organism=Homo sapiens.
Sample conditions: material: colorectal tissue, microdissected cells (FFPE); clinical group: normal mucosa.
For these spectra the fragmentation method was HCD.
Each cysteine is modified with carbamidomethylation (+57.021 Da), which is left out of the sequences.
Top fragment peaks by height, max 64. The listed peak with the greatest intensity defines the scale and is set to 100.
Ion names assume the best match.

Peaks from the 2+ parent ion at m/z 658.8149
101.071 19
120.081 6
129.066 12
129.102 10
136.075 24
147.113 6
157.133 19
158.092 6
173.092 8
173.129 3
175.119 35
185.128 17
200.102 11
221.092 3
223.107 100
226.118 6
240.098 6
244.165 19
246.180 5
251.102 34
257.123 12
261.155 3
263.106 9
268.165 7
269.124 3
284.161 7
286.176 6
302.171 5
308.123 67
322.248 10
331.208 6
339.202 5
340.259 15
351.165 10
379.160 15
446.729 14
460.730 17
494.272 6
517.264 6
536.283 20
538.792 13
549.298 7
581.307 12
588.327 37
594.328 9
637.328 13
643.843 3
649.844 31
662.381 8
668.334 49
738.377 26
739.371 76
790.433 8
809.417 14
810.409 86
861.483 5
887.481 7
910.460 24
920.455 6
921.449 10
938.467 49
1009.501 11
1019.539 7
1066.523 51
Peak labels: y1 +R at 175.12, y3 +GV at 331.21, y4 +Y at 494.27, y5 +S at 581.31, y6 +S at 668.33, y7 +A at 739.37, y8 +A at 810.41, y9 +Q at 938.47, y10 +A at 1009.50, y11 +G at 1066.52, b2 +SY at 251.10, b3 +G at 308.12, b4 +A at 379.16, y1-NH3 at 158.09, y9-H2O at 920.46, y9-NH3 at 921.45, y9-H2O 2+ at 460.73, a2 at 223.11, a4 at 351.17, internal GA at 129.07, internal AQ at 200.10, internal YG at 221.09, internal GAQ at 257.12, Q immonium at 101.07, Y immonium at 136.08
Sequences that fit: {"SYGAQAASSYGVR": "99%"}
Formula: C56H85N17O20
Explained intensity: 63%
Backbone bonds with an ion: 10 of 12
Organism: Homo sapiens
Neutral mass: 1315.615 Da